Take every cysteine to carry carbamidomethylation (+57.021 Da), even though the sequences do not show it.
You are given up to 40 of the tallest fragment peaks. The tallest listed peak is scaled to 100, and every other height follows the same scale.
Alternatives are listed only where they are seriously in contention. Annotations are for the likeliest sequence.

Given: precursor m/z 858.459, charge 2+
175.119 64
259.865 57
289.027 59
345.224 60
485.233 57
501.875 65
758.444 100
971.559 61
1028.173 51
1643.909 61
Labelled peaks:
175.119 y1 +R
345.224 y3 +VA
758.444 y7
971.559 y9 +NV
485.233 b5
Ranked matches:
* ALDNAM[Oxidation]LNVGLKDVAR: 90%
Elemental formula: C72H126N22O24S; Monoisotopic mass: 1714.9036 Da; Cleavages seen: 5 of 15; Protein: Alpha-1,4 glucan phosphorylase (ASPBRDRAFT_671154, A0A1L9UPZ3); Location: 142-157; Organism: Aspergillus brasiliensis; Observed mass: 1714.903 Da; Residues the ladder does not order: A1-A5, M6-L7, N8-V9, G10-D13, V14-A15

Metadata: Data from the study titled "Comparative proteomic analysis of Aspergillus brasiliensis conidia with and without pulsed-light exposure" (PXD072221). Taxon: Aspergillus brasiliensis CBS 101740. The sample: strain: CBS 101740; material: conidia; treatment: untreated control; dose: 0 J/cm2. Proteolysis was carried out with trypsin. Measured on Q Exactive HF.